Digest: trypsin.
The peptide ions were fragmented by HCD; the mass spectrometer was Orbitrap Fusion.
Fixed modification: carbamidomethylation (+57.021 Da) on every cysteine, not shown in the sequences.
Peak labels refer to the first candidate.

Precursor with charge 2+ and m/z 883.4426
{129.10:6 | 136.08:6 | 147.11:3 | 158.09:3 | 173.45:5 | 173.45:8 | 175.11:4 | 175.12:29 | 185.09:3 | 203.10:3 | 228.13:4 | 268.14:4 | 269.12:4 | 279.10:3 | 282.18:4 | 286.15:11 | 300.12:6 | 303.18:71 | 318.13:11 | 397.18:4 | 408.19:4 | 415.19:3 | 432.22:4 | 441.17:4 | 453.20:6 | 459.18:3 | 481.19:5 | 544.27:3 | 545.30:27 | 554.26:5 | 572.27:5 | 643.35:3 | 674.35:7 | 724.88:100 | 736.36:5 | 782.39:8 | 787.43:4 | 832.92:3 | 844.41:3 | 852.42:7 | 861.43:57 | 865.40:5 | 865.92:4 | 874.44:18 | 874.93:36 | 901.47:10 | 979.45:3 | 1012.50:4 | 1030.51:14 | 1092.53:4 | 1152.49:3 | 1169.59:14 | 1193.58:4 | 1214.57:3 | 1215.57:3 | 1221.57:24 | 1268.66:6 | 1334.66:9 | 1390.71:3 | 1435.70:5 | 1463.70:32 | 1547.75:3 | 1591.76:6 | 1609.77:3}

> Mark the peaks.
y1 +R at 175.12, y2 +Q at 303.18, y3 +E at 432.22, y4 +L at 545.30, y5 +E at 674.35, y6 +L at 787.43, y7 +N at 901.47, y8 +E at 1030.51, y10^2 +VR at 643.35, y11^2 +Y at 724.88, y12^2 +D at 782.39, y13^2 +T at 832.92, b2 +TT at 203.10, b3 +D at 318.13, b4 +Y at 481.19, b6 +VR at 736.36, b7 +E at 865.40, b8 +N at 979.45, b9 +L at 1092.53, b10 +E at 1221.57, b11 +L at 1334.66, b12 +E at 1463.70, b13 +Q at 1591.76, y1-17 at 158.09, y2-17 at 286.15, y3-17 at 415.19, y8-18 at 1012.50, y9-17 at 1169.59, y10-17 at 1268.66, b2-18 at 185.09, b3-18 at 300.12, a2 at 175.11, a4 at 453.20, a10 at 1193.58, a12 at 1435.70, precursor-18^2 at 874.44, precursor-17^2 at 874.93, int(NL) at 228.13, int(DY) at 279.10, immonium Y at 136.08

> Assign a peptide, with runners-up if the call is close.
TTDYVRENLELEQR, very high, 99%

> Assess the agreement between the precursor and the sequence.
With a calculated m/z of 883.4394, the error comes to +3.6 ppm.

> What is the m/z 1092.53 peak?
The peak at m/z 1092.53 is assigned to b9, which represents the first 9 residues (TTDYVRENL), charge 1+.

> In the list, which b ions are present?
b2, b3, b4, b6, b7, b8, b9, b10, b11, b12 and b13.